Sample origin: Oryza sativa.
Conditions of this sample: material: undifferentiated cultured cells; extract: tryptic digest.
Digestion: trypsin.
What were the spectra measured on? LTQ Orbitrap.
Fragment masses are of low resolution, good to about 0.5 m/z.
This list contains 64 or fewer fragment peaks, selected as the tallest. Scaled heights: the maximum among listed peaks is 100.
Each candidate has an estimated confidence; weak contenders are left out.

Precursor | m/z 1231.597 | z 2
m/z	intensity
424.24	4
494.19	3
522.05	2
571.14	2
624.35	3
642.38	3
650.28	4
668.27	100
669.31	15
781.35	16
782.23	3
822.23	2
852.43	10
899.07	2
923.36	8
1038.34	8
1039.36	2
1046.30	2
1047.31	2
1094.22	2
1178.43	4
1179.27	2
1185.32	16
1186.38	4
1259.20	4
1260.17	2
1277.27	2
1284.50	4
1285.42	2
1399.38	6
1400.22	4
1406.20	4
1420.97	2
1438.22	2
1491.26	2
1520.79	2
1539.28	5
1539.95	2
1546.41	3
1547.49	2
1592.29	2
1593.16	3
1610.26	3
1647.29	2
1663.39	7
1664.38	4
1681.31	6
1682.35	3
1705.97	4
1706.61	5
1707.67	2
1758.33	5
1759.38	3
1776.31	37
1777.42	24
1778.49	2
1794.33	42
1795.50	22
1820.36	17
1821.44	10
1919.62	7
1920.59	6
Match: VGTVWVNC[Carbamidomethyl]FDVFDAAIPFGGYK
Probability: 0.99
Modified residues: carbamidomethylation on C8 | Molecular formula: C117H164N26O31S | Intensity explained: 57% | Bond coverage: 14 of 21 | Taxon: Oryza sativa | Observed mass: 2461.179 Da | Order taken from the database: V1-W5, G19-K22
Annotated peaks: 668.27 y6+, 1820.36 y16+, 781.35 y7+, 1185.32 y11+, 669.31 y6+ iso1, 1821.44 y16+ iso1, 852.43 y8+, 923.36 y9+, 1038.34 y10+, 1919.62 y17+, 1399.38 y13+, 1920.59 y17+ iso1, 1706.61 y15+, 1186.38 y11+ iso1, 1400.22 y13+ iso1, 424.24 y4+, 650.28 y6-H2O+, 1284.50 y12+, 1178.43 b10+, 782.23 y7+ iso1, 624.35 b6-H2O+, 1546.41 y14+, 642.38 b6+, 1277.27 b11+, 1039.36 y10+ iso1, 571.14 y5+, 1547.49 y14+ iso1, 1179.27 b10+ iso1, 1285.42 y12+ iso1, 1707.67 y15+ iso1, 1046.30 b9-NH3+